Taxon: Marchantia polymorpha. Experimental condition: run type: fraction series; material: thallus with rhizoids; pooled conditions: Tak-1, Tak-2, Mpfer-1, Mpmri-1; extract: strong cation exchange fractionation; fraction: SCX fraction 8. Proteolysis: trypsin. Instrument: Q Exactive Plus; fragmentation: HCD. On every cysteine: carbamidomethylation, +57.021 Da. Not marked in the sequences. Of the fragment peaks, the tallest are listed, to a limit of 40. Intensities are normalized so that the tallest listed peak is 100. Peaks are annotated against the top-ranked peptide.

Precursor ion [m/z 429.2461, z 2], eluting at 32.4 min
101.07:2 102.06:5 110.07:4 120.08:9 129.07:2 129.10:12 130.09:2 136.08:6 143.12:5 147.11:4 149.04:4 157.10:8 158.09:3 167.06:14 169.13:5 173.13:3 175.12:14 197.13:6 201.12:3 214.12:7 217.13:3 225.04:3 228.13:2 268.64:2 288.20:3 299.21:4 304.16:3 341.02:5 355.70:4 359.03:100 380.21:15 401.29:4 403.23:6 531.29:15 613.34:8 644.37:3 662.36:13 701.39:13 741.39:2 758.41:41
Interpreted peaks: y1 +R (175.12), y2 +E (304.16), y3 +V (403.23), y4 +Q (531.29), y5 +L (644.37), y6 +G (701.39), y7 +G (758.41), b2 +VG (157.10), b3 +G (214.12), y1-NH3 (158.09), y7-NH3 (741.39), a2 (129.10), internal-GGL (228.13), imm Q (101.07), imm E (102.06)
Candidate: VGGLQVER
Posterior probability: 0.99
Modifications: none
Elemental formula: C36H64N12O12
Calculated mass: 856.4767 Da
Precursor error: +1.1 ppm
Intensity explained: 37%
Precursor neutral mass: 856.478 Da